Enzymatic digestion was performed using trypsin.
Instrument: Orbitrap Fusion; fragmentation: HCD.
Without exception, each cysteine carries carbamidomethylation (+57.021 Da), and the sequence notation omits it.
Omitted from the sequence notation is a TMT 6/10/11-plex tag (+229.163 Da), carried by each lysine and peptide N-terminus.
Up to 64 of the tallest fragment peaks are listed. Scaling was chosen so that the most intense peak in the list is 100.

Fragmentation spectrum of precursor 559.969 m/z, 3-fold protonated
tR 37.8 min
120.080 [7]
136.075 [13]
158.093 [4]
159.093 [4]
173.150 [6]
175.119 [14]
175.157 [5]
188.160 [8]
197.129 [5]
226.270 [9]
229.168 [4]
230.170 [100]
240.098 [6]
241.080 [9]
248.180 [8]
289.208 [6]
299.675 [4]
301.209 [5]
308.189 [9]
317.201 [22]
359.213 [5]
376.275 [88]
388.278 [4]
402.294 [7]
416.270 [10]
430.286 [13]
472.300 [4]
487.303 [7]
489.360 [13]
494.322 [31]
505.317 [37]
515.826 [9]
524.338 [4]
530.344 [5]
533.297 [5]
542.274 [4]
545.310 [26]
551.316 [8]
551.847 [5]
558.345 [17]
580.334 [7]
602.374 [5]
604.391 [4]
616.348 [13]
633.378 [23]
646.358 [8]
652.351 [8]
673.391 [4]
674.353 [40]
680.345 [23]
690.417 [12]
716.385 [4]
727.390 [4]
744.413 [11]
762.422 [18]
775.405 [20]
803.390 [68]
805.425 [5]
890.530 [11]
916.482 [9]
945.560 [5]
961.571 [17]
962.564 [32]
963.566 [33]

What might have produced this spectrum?
SVEEEIEQEK [99%]

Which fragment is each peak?
230.170 is whole tag | 376.275 is y1 | 803.390 is b5 | 674.353 is b4 | 505.317 is y2 | 545.310 is b3 | 633.378 is y3 | 317.201 is b1 | 775.405 is a5 | 762.422 is y4 | 616.348 is y3-17 | 744.413 is y4-18 | 416.270 is b2 | 308.189 is y3-18^2 | 916.482 is b6 | 646.358 is a4 | 487.303 is y2-18 | 289.208 is a1 | 388.278 is a2

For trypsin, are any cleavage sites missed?
None present.

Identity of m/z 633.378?
Peak m/z 633.378 -> y3: the last 3 residues (QEK), charge 1+.

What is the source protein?
Intraflagellar transport protein 74 homolog (IFT74, Q96LB3), residues 203 to 212.